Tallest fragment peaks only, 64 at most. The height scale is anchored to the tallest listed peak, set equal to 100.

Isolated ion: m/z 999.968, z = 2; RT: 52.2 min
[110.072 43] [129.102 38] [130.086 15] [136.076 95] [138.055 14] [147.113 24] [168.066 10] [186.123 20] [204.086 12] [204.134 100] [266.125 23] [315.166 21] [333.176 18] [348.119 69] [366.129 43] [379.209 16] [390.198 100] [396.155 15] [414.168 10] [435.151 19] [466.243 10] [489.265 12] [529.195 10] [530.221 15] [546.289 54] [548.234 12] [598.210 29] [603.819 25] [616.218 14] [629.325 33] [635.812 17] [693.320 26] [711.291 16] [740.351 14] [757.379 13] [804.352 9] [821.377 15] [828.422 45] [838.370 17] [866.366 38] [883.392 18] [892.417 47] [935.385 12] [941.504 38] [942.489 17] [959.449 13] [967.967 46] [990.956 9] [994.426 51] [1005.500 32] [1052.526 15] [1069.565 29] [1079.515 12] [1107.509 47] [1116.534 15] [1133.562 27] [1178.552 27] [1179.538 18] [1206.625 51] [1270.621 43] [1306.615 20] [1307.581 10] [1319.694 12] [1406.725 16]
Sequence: DSYYSIHQIAQM(+15.99)GVGEGK (confidence 0.99)
PTMs: oxidation on M12
Calculated mass: 1997.9153 Da
Bonds covered: 15 of 17
Source protein: Cysteine protease ATG4B (ATG4B, Q9Y4P1)
Residues: 120-137
Neutral mass: 1997.921 Da
Order not shown by the fragments: D1-Y3
What each peak is: y1 at 147.113, y2 at 204.134, y3 at 333.176, y4 at 390.198, y5 at 489.265, y6 at 546.289, y7 at 693.320, y8 at 821.377, y9 at 892.417, y10 at 1005.500, y11 at 1133.562, y12 at 1270.621, y12 2+ at 635.812, b3 at 366.129, b4 at 529.195, b5 at 616.218, b7 at 866.366, b8 at 994.426, b9 at 1107.509, b10 at 1178.552, b11 at 1306.615, y1-H2O at 129.102, y1-NH3 at 130.086, y2-H2O at 186.123, y3-H2O at 315.166, y7-CH4SO at 629.325, y8-CH4SO at 757.379, y8-NH3 at 804.352, y9-CH4SO at 828.422, y10-CH4SO at 941.504, y11-CH4SO at 1069.565, y11-NH3 at 1116.534, y12-CH4SO at 1206.625, b3-H2O at 348.119, b5-H2O at 598.210, b6-H2O at 711.291, a7 at 838.370, a9 at 1079.515, precursor-CH4SO 2+ at 967.967, precursor-H2O 2+ at 990.956, HQ internal at 266.125, IHQ internal at 379.209, SYY-H2O internal at 396.155, SYY internal at 414.168, SIHQ internal at 466.243, H immonium at 110.072, Y immonium at 136.076

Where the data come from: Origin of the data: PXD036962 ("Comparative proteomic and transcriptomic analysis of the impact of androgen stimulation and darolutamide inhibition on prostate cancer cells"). The sample material stems from Homo sapiens. Conditions of this sample: strain: VCaP; material: prostate cancer cell line. Digestion of the proteins employed trypsin. Peptides were fragmented with HCD and the spectra were recorded on Q Exactive Plus.